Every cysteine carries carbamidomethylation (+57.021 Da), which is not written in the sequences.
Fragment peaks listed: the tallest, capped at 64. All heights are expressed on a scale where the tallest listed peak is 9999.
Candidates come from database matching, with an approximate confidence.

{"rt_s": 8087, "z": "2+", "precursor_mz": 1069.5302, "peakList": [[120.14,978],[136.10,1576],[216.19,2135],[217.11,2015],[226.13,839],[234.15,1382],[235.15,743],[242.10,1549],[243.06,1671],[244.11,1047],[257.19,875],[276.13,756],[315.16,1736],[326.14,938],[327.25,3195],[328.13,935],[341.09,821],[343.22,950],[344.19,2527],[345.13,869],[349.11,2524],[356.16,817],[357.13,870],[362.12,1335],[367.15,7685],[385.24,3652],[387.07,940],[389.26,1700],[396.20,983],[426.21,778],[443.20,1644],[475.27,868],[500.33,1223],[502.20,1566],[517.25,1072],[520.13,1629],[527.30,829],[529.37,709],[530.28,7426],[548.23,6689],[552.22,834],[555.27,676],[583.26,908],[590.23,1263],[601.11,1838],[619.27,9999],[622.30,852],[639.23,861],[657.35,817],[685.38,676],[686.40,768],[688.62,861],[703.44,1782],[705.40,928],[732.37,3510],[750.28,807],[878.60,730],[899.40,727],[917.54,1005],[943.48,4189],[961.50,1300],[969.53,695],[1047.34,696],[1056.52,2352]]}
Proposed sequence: [Gln->pyro-Glu]-QATTYALQTLWQQFLQNT (0.99)
Modifications: cyclisation to pyroglutamate on the N-terminus | Theoretical neutral mass: 2137.0480 Da | Share of listed intensity explained: 52% | Bonds covered: 11 of 17 | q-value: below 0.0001 | Neutral mass: 2137.046 Da | Residues the ladder does not order: Q1-T4, Q8-T9, L10-W11, N17-T18
Peak assignments:
- 136.10: Imm-Y
- 234.15: y2
- 344.19: y3-H2O
- 357.13: a4
- 362.12: y3
- 367.15: b4-H2O
- 385.24: b4
- 475.27: y4
- 530.28: b5-H2O
- 548.23: b5
- 619.27: b6
- 622.30: y5
- 732.37: b7
- 750.28: y6
- 878.60: y7
- 943.48: b9-H2O
- 961.50: b9
- 1056.52: b10-H2O

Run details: Sample details: organism: Salmonella enterica serovar Typhimurium; material: cells; medium: M9CA medium with glucose. The proteins had been digested by trypsin. MS instrument: Orbitrap Fusion Lumos. Fragment masses are of low resolution, good to about 0.5 m/z.